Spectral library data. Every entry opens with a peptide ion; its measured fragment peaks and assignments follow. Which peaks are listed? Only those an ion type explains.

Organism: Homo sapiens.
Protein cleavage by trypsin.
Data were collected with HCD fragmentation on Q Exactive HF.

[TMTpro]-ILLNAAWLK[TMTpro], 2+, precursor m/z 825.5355
Mz 159.092 rel 871 ann Imm-W
Mz 257.125 rel 471 ann int. NAA
Mz 305.215 rel 4110 ann intact tag
Mz 370.209 rel 358 ann int. LNAA
Mz 390.304 rel 4460 ann a(1)
Mz 418.299 rel 9999 ann b(1)
Mz 451.321 rel 7253 ann y(1)
Mz 503.389 rel 685 ann a(2)
Mz 531.384 rel 6241 ann b(2)
Mz 564.405 rel 4733 ann y(2)
Mz 616.473 rel 476 ann a(3)
Mz 644.468 rel 3685 ann b(3)
Mz 750.485 rel 4155 ann y(3)
Mz 758.512 rel 3229 ann b(4)
Mz 801.555 rel 415 ann a(5)
Mz 821.523 rel 2353 ann y(4)
Mz 829.549 rel 3676 ann b(5)
Mz 883.561 rel 425 ann b(6)-NH3
Mz 892.560 rel 1461 ann y(5)
Mz 900.585 rel 5289 ann b(6)
Mz 1006.604 rel 1839 ann y(6)
Mz 1058.674 rel 860 ann a(7)
Mz 1086.663 rel 1814 ann b(7)
Mz 1119.690 rel 974 ann y(7)
Mz 1199.749 rel 1315 ann b(8)
Mz 1232.772 rel 1396 ann y(8)
Match probability: 99%

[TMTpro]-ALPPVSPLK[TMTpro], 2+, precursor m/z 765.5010
Mz 284.161 rel 286 ann int. PVS
Mz 294.182 rel 348 ann int. PPV
Mz 305.215 rel 1135 ann intact tag
Mz 348.257 rel 1333 ann a(1)
Mz 376.252 rel 8388 ann b(1)
Mz 381.214 rel 823 ann int. PPVS
Mz 451.321 rel 2925 ann y(1)
Mz 461.341 rel 1584 ann a(2)
Mz 489.336 rel 9999 ann b(2)
Mz 521.336 rel 2707 ann y(7)^2
Mz 564.405 rel 310 ann y(2)
Mz 586.390 rel 537 ann b(3)
Mz 591.351 rel 497 ann int. PPVSPL
Mz 661.458 rel 4733 ann y(3)
Mz 748.491 rel 3073 ann y(4)
Mz 782.511 rel 606 ann b(5)
Mz 847.560 rel 420 ann y(5)
Mz 869.543 rel 682 ann b(6)
Mz 944.612 rel 1671 ann y(6)
Mz 1023.656 rel 427 ann y(7)-H2O
Mz 1041.665 rel 7489 ann y(7)
Mz 1154.750 rel 547 ann y(8)
Match probability: 99%

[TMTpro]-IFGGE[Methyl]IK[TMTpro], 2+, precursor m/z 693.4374
Mz 305.215 rel 5269 ann intact tag
Mz 390.304 rel 5692 ann a(1)
Mz 405.177 rel 658 ann int. FGGE[Methyl]
Mz 418.299 rel 9999 ann b(1)
Mz 451.321 rel 7732 ann y(1)
Mz 564.405 rel 3077 ann y(2)
Mz 565.366 rel 2548 ann b(2)
Mz 622.387 rel 972 ann b(3)
Mz 679.409 rel 1275 ann b(4)
Mz 707.464 rel 933 ann y(3)
Mz 764.485 rel 1222 ann y(4)
Mz 794.474 rel 1109 ann a(5)
Mz 821.506 rel 3019 ann y(5)
Mz 822.465 rel 4100 ann b(5)
Mz 907.557 rel 631 ann a(6)
Mz 935.552 rel 2846 ann b(6)
Mz 968.576 rel 6013 ann y(6)
Match probability: 90%

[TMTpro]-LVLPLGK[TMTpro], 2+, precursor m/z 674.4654
Mz 305.215 rel 2547 ann intact tag
Mz 390.304 rel 2261 ann a(1)
Mz 418.299 rel 7356 ann b(1)
Mz 451.321 rel 1762 ann y(1)
Mz 489.373 rel 749 ann a(2)
Mz 508.342 rel 3027 ann y(2)
Mz 517.368 rel 8654 ann b(2)
Mz 602.456 rel 730 ann a(3)
Mz 621.426 rel 749 ann y(3)
Mz 630.452 rel 6210 ann b(3)
Mz 700.468 rel 257 ann y(4)-H2O
Mz 718.480 rel 9999 ann y(4)
Mz 831.564 rel 2354 ann y(5)
Mz 840.591 rel 553 ann b(5)
Mz 930.632 rel 1044 ann y(6)
Match probability: 98%

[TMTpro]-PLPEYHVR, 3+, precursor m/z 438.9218
Mz 110.072 rel 7821 ann Imm-H
Mz 136.076 rel 3750 ann Imm-Y
Mz 175.119 rel 2306 ann y(1)
Mz 199.108 rel 1317 ann int. PE-CO
Mz 206.127 rel 642 ann y(3)^2
Mz 209.140 rel 385 ann int. HV-CO
Mz 227.103 rel 1044 ann int. PE
Mz 237.135 rel 564 ann int. HV
Mz 274.188 rel 1169 ann y(2)
Mz 301.130 rel 954 ann int. YH
Mz 305.215 rel 9999 ann intact tag
Mz 374.273 rel 390 ann a(1)
Mz 394.220 rel 523 ann y(3)-NH3
Mz 400.198 rel 399 ann int. YHV
Mz 400.707 rel 411 ann y(6)^2
Mz 411.247 rel 1599 ann y(3)
Mz 412.161 rel 366 ann int. EYH-H2O
Mz 430.172 rel 385 ann int. EYH
Mz 487.357 rel 2756 ann a(2)
Mz 515.352 rel 4826 ann b(2)
Mz 527.226 rel 407 ann int. PEYH
Mz 574.311 rel 3506 ann y(4)
Mz 626.295 rel 338 ann int. PEYHV
Mz 685.343 rel 550 ann y(5)-H2O
Mz 703.354 rel 2768 ann y(5)
Mz 741.446 rel 473 ann b(4)
Mz 783.383 rel 349 ann y(6)-NH3
Mz 800.407 rel 3615 ann y(6)
Match probability: 99%